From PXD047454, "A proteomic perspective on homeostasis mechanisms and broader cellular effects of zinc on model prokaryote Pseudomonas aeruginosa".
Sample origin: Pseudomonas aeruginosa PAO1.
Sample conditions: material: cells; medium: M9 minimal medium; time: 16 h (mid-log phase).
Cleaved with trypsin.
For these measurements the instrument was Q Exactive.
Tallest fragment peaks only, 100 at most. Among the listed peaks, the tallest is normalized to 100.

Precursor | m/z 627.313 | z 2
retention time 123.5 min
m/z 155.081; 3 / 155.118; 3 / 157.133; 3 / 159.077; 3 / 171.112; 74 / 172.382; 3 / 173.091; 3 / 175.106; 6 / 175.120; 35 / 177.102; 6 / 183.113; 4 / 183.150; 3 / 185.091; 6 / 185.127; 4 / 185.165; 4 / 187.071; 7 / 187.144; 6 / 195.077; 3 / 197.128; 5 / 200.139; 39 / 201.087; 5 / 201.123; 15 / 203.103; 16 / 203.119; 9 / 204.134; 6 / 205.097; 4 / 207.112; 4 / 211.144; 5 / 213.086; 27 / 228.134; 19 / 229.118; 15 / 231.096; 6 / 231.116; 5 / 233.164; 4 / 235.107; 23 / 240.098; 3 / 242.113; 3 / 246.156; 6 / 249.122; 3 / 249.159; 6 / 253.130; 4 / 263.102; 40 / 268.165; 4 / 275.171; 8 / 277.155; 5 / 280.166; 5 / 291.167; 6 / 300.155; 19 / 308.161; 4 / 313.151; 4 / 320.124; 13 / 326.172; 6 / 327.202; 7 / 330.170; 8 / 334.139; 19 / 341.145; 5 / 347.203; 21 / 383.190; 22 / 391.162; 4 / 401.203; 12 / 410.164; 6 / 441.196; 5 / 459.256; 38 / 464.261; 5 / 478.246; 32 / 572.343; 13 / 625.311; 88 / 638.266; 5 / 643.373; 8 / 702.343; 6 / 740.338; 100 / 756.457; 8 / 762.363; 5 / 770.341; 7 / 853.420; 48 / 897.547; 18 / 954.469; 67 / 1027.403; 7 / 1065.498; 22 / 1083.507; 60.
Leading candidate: AVETIDFMTAR - almost certain
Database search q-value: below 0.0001
Neutral mass: 1252.611 Da
Matched peaks:
740.338 y6
625.311 y5
171.112 b2
954.469 y8
1083.507 y9
853.420 y7
263.102 int(DF)
175.120 y1
478.246 y4
213.086 int(ET-H2O)
235.107 int(DF-CO)
383.190 b4-H2O
1065.498 y9-H2O
347.203 y3
300.155 b3
203.103 int(ET-CO)
201.123 int(VE-CO)
229.118 int(VE)
401.203 b4
246.156 y2
231.096 int(ET)
155.081 int(TA-H2O)
173.091 int(TA)